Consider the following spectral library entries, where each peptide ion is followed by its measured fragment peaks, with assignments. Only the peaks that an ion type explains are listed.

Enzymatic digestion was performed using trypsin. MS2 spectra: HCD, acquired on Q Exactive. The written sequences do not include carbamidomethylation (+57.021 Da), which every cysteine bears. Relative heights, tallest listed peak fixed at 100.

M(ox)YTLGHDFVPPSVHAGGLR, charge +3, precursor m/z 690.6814
(143.118, 11%) (int LG-CO)
(171.113, 6%) (int LG)
(175.119, 15%) (y1)
(195.087, 5%) (int GH)
(195.113, 4%) (int PP)
(209.103, 5%) (int HA)
(247.108, 7%) (b2-CH4SO)
(253.093, 6%) (int HD)
(264.134, 6%) (int PPS-H2O)
(282.145, 9%) (int PPS)
(283.111, 16%) (a2)
(305.675, 26%) (y6²⁺)
(310.115, 8%) (int GHD)
(311.106, 15%) (b2)
(348.155, 5%) (b3-CH4SO)
(381.212, 4%) (int VPPS)
(394.143, 7%) (b3-H2O)
(402.246, 19%) (y4)
(412.154, 7%) (b3)
(417.676, 8%) (b7²⁺)
(447.251, 32%) (y9²⁺)
(457.183, 7%) (int GHDF)
(473.283, 37%) (y5)
(486.773, 5%) (y10-H2O²⁺)
(491.210, 5%) (b8²⁺)
(495.778, 100%) (y10²⁺)
(499.230, 5%) (int HDFV)
(610.342, 35%) (y6)
(709.410, 9%) (y7)
(796.442, 19%) (y8)
(834.341, 9%) (b7)
(893.495, 59%) (y9)
(917.411, 10%) (b8-CH4SO)
(953.418, 6%) (a8)
(973.527, 5%) (y10-NH3)
(981.414, 21%) (b8)
(990.548, 72%) (y10)
(1016.484, 19%) (b9-CH4SO)
(1052.486, 7%) (a9)
(1080.481, 34%) (b9)
Match confidence: 99%

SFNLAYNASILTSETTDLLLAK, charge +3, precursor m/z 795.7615
(189.087, 12%) (int TS)
(199.180, 15%) (int IL-CO)
(200.139, 25%) (y2-H2O)
(201.123, 24%) (y2-NH3)
(207.112, 100%) (a2)
(215.138, 13%) (int LT)
(217.082, 12%) (int SE)
(218.149, 31%) (y2)
(227.175, 17%) (int IL)
(228.134, 26%) (int NL)
(229.118, 12%) (int DL)
(235.107, 49%) (b2)
(262.118, 10%) (int FN)
(278.113, 16%) (int YN)
(299.171, 18%) (int NLA)
(300.119, 12%) (int TSE-H2O)
(318.129, 12%) (int TSE)
(331.233, 34%) (y3)
(342.202, 11%) (int DLL)
(349.150, 67%) (b3)
(420.186, 12%) (int AYNA)
(434.239, 11%) (a4)
(444.317, 24%) (y4)
(462.234, 25%) (b4)
(516.243, 11%) (b5-NH3)
(533.271, 20%) (b5)
(557.401, 19%) (y5)
(672.428, 15%) (y6)
(773.476, 26%) (y7)
(874.523, 43%) (y8)
(950.433, 10%) (b9-H2O)
(951.430, 10%) (b9-H2O iso1)
(1003.565, 21%) (y9)
(1063.519, 12%) (b10-H2O)
(1090.598, 43%) (y10)
(1191.645, 49%) (y11)
(1286.720, 12%) (y12-H2O)
(1304.729, 21%) (y12)
Match confidence: 90%

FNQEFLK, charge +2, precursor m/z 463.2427
(84.045, 1%) (imm. E-H2O)
(84.081, 9%) (imm. K-NH3)
(86.097, 26%) (imm. L/I)
(87.056, 2%) (imm. N)
(101.071, 3%) (imm. Q)
(102.055, 1%) (imm. E)
(120.081, 100%) (imm. F)
(129.102, 11%) (y1-H2O)
(130.086, 10%) (y1-NH3)
(147.113, 16%) (y1)
(234.124, 1%) (a2)
(242.186, 1%) (y2-H2O)
(243.109, 3%) (int NQ)
(245.092, 4%) (b2-NH3)
(258.108, 2%) (int QE)
(260.196, 5%) (y2)
(262.118, 3%) (b2)
(277.118, 1%) (int EF)
(372.150, 2%) (int NQE)
(405.176, 1%) (int QEF)
(407.264, 3%) (y3)
(502.192, 2%) (b4-NH3)
(536.307, 2%) (y4)
(646.356, 2%) (y5-H2O)
(647.337, 2%) (y5-NH3)
(664.364, 3%) (y5)
(761.382, 3%) (y6-NH3)
(778.406, 4%) (y6)
Match confidence: 99%